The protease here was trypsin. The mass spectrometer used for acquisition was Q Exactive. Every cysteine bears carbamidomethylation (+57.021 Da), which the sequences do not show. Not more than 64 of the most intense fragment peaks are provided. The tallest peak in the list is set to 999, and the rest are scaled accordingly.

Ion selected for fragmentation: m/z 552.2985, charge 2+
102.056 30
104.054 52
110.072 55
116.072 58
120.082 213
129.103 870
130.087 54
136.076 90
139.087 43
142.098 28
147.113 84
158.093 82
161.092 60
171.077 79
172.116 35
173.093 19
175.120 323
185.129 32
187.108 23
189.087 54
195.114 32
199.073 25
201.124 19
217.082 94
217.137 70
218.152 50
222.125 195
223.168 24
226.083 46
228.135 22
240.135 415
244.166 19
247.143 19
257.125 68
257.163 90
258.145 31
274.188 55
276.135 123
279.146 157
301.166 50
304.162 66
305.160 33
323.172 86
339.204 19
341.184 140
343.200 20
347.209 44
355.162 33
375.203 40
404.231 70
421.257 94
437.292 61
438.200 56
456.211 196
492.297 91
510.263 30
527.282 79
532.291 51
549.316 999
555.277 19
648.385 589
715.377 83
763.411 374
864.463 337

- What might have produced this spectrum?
  (-17.03)-QKTDVGAFVR
Conf.: 99%

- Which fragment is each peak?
  120.082 = imm F; 158.093 = y1-NH3; 175.120 = y1; 189.087 = TD-CO internal; 199.073 = TD-H2O internal; 217.082 = TD internal; 222.125 = b2-H2O; 228.135 = VGA internal; 240.135 = b2; 247.143 = FV internal; 257.163 = y2-NH3; 274.188 = y2; 276.135 = GAF internal; 323.172 = b3-H2O; 341.184 = b3; 375.203 = VGAF internal; 404.231 = y3-NH3; 421.257 = y3; 438.200 = b4-H2O; 456.211 = b4; 492.297 = y4; 527.282 = a5; 532.291 = y5-NH3; 549.316 = y5; 555.277 = b5; 648.385 = y6; 763.411 = y7; 864.463 = y8